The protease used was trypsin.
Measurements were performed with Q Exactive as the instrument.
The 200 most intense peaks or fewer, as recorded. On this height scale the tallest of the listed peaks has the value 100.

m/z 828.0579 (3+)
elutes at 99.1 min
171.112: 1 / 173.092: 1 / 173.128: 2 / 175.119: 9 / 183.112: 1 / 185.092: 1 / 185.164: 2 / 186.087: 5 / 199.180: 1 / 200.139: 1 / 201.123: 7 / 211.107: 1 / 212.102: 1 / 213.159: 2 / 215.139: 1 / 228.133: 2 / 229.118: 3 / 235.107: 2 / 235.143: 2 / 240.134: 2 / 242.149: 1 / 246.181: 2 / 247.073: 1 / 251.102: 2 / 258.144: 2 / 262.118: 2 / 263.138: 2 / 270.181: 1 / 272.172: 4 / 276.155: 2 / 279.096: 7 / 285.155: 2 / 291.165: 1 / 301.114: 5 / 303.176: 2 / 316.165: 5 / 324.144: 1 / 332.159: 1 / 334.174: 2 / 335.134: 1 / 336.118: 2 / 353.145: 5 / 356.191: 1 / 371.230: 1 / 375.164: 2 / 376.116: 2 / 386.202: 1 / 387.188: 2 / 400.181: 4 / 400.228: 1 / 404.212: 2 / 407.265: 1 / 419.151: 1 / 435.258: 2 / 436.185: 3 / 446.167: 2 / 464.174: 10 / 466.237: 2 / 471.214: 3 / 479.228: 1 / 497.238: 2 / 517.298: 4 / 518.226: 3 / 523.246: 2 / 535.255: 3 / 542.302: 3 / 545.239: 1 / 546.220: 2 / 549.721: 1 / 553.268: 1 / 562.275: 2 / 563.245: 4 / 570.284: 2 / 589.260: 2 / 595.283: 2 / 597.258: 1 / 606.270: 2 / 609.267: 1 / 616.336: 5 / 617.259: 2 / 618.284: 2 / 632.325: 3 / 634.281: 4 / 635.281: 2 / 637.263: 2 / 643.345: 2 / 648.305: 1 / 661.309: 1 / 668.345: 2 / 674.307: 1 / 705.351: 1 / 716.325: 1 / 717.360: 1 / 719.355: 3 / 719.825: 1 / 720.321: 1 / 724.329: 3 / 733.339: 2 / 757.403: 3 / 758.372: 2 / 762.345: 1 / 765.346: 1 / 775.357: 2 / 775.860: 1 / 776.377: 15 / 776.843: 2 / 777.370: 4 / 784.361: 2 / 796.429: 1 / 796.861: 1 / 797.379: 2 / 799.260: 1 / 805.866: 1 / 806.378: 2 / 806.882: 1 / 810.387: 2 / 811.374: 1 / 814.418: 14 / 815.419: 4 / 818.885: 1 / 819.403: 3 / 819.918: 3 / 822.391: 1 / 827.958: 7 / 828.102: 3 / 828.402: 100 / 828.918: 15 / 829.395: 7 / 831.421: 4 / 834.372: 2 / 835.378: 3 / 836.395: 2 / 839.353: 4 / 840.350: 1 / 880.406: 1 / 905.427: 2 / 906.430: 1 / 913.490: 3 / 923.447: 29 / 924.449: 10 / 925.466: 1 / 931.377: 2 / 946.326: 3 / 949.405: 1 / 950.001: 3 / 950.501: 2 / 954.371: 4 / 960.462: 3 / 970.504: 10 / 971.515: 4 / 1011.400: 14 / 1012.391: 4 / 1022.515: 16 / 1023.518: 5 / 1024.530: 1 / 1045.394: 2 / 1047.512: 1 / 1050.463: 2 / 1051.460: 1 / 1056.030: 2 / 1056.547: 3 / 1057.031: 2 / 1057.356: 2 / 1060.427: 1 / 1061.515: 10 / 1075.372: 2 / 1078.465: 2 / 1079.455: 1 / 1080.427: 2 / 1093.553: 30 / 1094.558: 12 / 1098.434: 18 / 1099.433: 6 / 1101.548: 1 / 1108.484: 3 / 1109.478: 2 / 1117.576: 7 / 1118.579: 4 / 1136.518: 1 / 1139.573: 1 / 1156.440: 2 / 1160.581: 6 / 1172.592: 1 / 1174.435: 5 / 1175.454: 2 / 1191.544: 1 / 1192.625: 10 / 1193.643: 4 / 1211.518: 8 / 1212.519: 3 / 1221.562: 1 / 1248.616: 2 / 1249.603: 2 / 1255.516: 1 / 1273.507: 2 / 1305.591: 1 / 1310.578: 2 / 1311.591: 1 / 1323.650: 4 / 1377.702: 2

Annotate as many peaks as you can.
175.119 = y1; 272.172 = y2; 400.228 = y3; 542.302 = y5; 643.345 = y6; 757.403 = y7; 814.418 = y8; 913.490 = y9; 970.504 = y10; 1117.576 = y11; 1248.616 = y12; 923.447 = y18(2+); 212.102 = b2; 375.164 = b3; 637.263 = b5; 765.346 = b6; 1050.463 = b9; 263.138 = y5-NH3(2+); 797.379 = y8-NH3; 609.267 = b11-NH3(2+); 674.307 = b12-H2O(2+); 776.843 = b14-NH3(2+); 822.391 = prec-NH3(3+); 815.419 = y8 iso1; 971.515 = y10 iso1; 1051.460 = b9 iso1; 1118.579 = y11 iso1

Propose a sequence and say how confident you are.
NPYFDKNGNPSMFGVGNTAAQPR
Confidence: 0.99
Another precursor seems to contribute: YDGQVAVFGSDLQEK, 2+, precursor 828.40. Ions: 276.155 = y2; 279.096 = b2; 336.118 = b3; 404.212 = y3; 464.174 = b4; 517.298 = y4; 563.245 = b5; 632.325 = y5; 634.281 = b6; 719.355 = y6; 776.377 = y7; 1022.515 = y9; 1093.553 = y10; 1192.625 = y11; 1377.702 = y13